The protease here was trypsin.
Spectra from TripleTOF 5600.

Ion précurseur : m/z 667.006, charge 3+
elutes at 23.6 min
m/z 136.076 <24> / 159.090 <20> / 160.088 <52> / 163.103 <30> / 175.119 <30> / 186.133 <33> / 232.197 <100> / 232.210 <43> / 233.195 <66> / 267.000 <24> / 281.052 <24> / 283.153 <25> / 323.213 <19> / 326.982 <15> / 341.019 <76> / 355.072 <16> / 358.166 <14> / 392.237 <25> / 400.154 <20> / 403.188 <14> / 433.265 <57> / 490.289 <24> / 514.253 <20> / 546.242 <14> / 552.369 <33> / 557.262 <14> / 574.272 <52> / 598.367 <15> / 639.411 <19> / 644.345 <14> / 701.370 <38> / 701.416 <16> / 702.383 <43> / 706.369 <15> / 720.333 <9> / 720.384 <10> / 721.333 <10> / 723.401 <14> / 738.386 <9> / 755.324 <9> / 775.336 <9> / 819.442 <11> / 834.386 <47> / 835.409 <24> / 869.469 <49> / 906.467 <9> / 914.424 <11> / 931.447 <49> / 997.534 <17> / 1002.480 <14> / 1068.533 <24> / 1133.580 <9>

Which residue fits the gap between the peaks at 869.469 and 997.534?
The gap equals 128.065 and corresponds to glutamine (Q), which has a residue mass of 128.059.

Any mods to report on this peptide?
Yes. To be listed: an iTRAQ 8-plex tag on the N-terminus.

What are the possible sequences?
(+304.21)-QGPGGPAQAPPYPGMNR (99%)

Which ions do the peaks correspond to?
b1 (433.27) | y5 (574.27) | b7 (869.47) | y8 (931.45) | y7 (834.39) | b5 (701.37) | y1 (175.12) | Imm-Y (136.08) | b2 (490.29) | b8 (997.53) | y10-NH3 2+ (557.26) | y9 (1002.48) | y8-NH3 (914.42)